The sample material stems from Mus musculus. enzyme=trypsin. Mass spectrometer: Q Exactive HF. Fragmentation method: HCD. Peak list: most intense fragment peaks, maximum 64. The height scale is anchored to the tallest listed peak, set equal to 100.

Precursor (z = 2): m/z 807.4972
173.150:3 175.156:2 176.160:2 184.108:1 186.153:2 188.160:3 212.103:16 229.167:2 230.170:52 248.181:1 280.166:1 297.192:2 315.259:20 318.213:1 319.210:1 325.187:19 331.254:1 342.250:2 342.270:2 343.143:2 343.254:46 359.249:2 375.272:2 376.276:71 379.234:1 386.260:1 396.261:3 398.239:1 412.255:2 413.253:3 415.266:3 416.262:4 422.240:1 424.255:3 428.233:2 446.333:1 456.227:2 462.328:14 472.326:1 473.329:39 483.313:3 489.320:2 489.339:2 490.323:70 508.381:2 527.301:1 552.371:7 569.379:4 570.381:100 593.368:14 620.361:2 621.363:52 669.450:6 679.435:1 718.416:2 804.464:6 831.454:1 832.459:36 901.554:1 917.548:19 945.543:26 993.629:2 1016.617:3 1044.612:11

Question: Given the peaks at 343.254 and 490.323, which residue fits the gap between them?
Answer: The two peaks differ by 147.069; this matches phenylalanine (F), residue mass 147.068.

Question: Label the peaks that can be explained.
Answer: int. PN-CO at 184.11, int. PN at 212.10, whole tag at 230.17, a1 at 315.26, int. PNL at 325.19, int. MPN at 343.14, b1 at 343.25, y1-NH3 at 359.25, y1 at 376.28, int. PNLV at 424.26, int. MPNL at 456.23, a2 at 462.33, y2 at 473.33, b2 at 490.32, y3-H2O at 552.37, y3 at 570.38, a3 at 593.37, b3 at 621.36, y4 at 669.45, b4 at 718.42, a5 at 804.46, b5 at 832.46, a6 at 917.55, b6 at 945.54, y7 at 993.63, a7 at 1016.62, b7 at 1044.61

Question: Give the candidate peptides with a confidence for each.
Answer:
#1 (tmt)-LFMPNLVPPK(tmt) (0.99)

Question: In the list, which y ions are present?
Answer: y1, y2, y3, y4 and y7.

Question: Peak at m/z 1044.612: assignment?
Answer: That peak, m/z 1044.612, is b7: the first 7 residues (LFMPNLV), charge 1+.

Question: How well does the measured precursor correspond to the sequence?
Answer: Calculated m/z 807.4963 implies an error of +1.1 ppm.

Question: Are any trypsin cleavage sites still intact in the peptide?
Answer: Zero.